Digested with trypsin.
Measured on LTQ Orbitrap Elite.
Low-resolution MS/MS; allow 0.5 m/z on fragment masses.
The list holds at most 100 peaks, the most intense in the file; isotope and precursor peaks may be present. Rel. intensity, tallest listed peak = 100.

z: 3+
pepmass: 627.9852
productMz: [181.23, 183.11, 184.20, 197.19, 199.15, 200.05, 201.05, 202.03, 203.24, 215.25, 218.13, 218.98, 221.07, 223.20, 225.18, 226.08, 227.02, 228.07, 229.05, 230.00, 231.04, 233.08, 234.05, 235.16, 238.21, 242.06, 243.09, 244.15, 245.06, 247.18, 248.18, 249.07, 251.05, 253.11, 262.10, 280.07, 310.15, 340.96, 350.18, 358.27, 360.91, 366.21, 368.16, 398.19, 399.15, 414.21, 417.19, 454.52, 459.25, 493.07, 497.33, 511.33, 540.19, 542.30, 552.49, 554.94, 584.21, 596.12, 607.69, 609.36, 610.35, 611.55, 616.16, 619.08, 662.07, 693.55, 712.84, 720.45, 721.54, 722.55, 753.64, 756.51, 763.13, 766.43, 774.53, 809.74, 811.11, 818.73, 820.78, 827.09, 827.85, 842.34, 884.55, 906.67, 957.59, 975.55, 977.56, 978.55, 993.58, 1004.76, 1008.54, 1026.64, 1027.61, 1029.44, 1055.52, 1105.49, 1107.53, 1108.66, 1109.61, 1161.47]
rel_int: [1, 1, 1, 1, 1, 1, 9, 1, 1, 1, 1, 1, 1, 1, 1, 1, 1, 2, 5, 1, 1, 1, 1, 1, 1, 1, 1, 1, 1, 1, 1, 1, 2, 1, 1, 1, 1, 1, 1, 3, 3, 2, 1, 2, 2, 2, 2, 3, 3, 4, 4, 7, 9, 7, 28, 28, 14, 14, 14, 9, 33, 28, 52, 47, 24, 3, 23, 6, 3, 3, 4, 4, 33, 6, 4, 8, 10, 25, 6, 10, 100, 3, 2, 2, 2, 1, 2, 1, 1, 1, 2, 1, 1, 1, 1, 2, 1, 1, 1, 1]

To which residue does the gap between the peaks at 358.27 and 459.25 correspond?
That is a gap of 100.98, so it matches threonine (T) (residue mass 101.05).

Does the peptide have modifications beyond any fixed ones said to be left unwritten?
Yes, as follows: a heavy SILAC label on R16.

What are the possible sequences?
  DIETTTISNFHTQVNR[+6.0201] (99%)

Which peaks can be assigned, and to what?
827.85: y_14²⁺
763.13: y_13²⁺
554.94: y_9²⁺
818.73: y_14-H2O²⁺ or y_14-NH3²⁺
662.07: y_11²⁺
712.84: y_12²⁺
201.05: a_2
511.33: y_8²⁺
542.30: b_5-H2O
229.05: b_2
774.53: b_7
756.51: b_7-H2O
454.52: y_7²⁺
459.25: b_4
358.27: b_3

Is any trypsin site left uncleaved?
Count: 0.